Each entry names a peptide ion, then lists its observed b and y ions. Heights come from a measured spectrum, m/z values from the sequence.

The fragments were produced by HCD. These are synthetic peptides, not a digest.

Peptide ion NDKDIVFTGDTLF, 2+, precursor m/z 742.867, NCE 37
166.086  61.0 [y1]
230.077  12.0 [b2]
279.170  32.0 [y2]
358.172  16.0 [b3]
416.714  4.0 [b7^2+]
473.199  100.0 [b4]
586.283  70.0 [b5]
685.352  75.0 [b6]
832.420  31.0 [b7]
933.468  8.0 [b8]
990.489  5.0 [b9]
1105.516  15.0 [b10]
1206.564  6.0 [b11]

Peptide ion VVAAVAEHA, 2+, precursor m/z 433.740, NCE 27
199.144  100.0 [b2]
227.114  48.0 [y2]
263.635  2.0 [y5^2+]
270.181  21.0 [b3]
341.218  10.0 [b4]
356.156  11.0 [y3]
427.194  23.0 [y4]
526.262  21.0 [y5]
597.299  19.0 [y6]
668.336  71.0 [y7]
767.405  4.0 [y8]

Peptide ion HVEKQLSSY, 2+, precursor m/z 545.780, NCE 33
182.081  83.3 [y1]
237.135  100.0 [b2]
269.113  76.7 [y2]
311.669  10.0 [b5^2+]
356.145  20.0 [y3]
366.177  33.3 [b3]
368.211  23.3 [b6^2+]
411.727  10.0 [b7^2+]
494.272  26.7 [b4]
597.288  6.7 [y5]
622.331  40.0 [b5]
735.415  30.0 [b6]
822.447  23.3 [b7]
854.425  53.3 [y7]
953.494  33.3 [y8]

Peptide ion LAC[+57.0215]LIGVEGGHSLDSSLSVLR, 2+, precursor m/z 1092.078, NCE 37
175.119  19.0 [y1]
185.128  10.0 [b2]
288.203  6.0 [y2]
345.159  100.0 [b3]
387.271  3.0 [y3]
458.243  20.0 [b4]
474.303  7.0 [y4]
571.327  2.0 [b5]
587.388  5.0 [y5]
607.330  4.0 [y11^2+]
628.349  3.0 [b6]
664.352  4.0 [y13^2+]
674.420  6.0 [y6]
728.873  2.0 [y14^2+]
761.452  56.0 [y7]
778.407  3.0 [y15^2+]
798.888  2.0 [b16^2+]
806.918  6.0 [y16^2+]
855.430  2.0 [b17^2+]
863.460  4.0 [y17^2+]
876.479  12.0 [y8]
920.002  2.0 [y18^2+]
989.563  12.0 [y9]
1076.595  23.0 [y10]
1213.654  10.0 [y11]
1270.675  10.0 [y12]
1327.696  33.0 [y13]
1456.739  26.0 [y14]
1555.807  7.0 [y15]
1612.829  40.0 [y16]
1725.913  9.0 [y17]
1838.997  2.0 [y18]

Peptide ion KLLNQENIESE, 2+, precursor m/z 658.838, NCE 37
148.060  75.0 [y1]
235.092  100.0 [y2]
242.186  6.0 [b2]
355.270  18.0 [b3]
364.135  3.0 [y3]
469.313  5.0 [b4]
477.274  4.0 [b8^2+]
597.372  11.0 [b5]
726.414  15.0 [b6]
840.457  59.0 [b7]
953.541  20.0 [b8]
1082.584  8.0 [b9]

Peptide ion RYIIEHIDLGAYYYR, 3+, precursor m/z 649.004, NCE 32
175.119  13.0 [y1]
406.724  98.0 [b6^2+]
433.256  6.0 [b3]
463.266  9.0 [b7^2+]
501.246  7.0 [y3]
520.780  100.0 [b8^2+]
546.340  12.0 [b4]
577.322  6.0 [b9^2+]
605.833  16.0 [b10^2+]
635.814  6.0 [y10^2+]
641.351  10.0 [b11^2+]
664.309  14.0 [y4]
675.382  91.0 [b5]
722.883  4.0 [b12^2+]
735.346  12.0 [y5]
792.367  65.0 [y6]
812.441  45.0 [b6]
905.452  44.0 [y7]
1020.479  94.0 [y8]
1040.552  2.0 [b8]
1133.563  21.0 [y9]

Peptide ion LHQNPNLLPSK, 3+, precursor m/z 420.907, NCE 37
147.113  27.0 [y1]
166.102  5.0 [y3^2+]
234.145  55.0 [y2]
251.150  65.0 [b2]
331.198  100.0 [y3]
352.677  2.0 [b6^2+]
379.209  33.0 [b3]
384.734  2.0 [y7^2+]
444.282  12.0 [y4]
493.252  46.0 [b4]
557.366  4.0 [y5]
671.409  3.0 [y6]
704.347  6.0 [b6]

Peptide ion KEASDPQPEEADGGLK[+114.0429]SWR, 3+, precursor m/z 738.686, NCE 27
175.119  8.0 [y1]
361.198  8.0 [y2]
378.680  4.0 [b7^2+]
402.230  5.0 [y5^2+]
430.741  10.0 [y6^2+]
448.230  23.0 [y3]
459.251  7.0 [y7^2+]
491.727  5.0 [b9^2+]
516.765  15.0 [y8^2+]
531.241  42.0 [b5]
552.283  8.0 [y9^2+]
556.249  14.0 [b10^2+]
628.294  11.0 [b6]
681.326  7.0 [y11^2+]
690.368  24.0 [y4]
729.852  93.0 [y12^2+]
756.352  100.0 [b7]
803.452  5.0 [y5]
842.408  17.0 [y14^2+]
860.474  20.0 [y6]
917.495  24.0 [y7]
982.448  11.0 [b9]
1032.522  56.0 [y8]
1103.559  42.0 [y9]
1111.490  11.0 [b10]
1182.527  9.0 [b11]
1232.602  23.0 [y10]
1458.697  20.0 [y12]

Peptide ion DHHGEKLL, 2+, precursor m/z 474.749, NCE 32
132.102  17.0 [y1]
245.186  20.0 [y2]
253.093  100.0 [b2]
348.706  10.0 [y6^2+]
352.659  20.0 [b6^2+]
373.281  6.0 [y3]
390.152  24.0 [b3]
409.201  35.0 [b7^2+]
417.235  16.0 [y7^2+]
447.173  7.0 [b4]
559.345  12.0 [y5]
576.216  27.0 [b5]
696.404  42.0 [y6]
704.311  26.0 [b6]
817.395  6.0 [b7]

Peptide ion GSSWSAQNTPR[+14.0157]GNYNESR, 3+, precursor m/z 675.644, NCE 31
145.061  1.0 [b2]
175.119  1.0 [y1]
262.151  6.0 [y2]
553.771  7.0 [y9^2+]
604.294  5.0 [y10^2+]
661.316  12.0 [y11^2+]
725.345  20.0 [y12^2+]
760.864  36.0 [y13^2+]
804.380  100.0 [y14^2+]
839.364  1.0 [y7]
897.419  16.0 [y15^2+]
940.935  7.0 [y16^2+]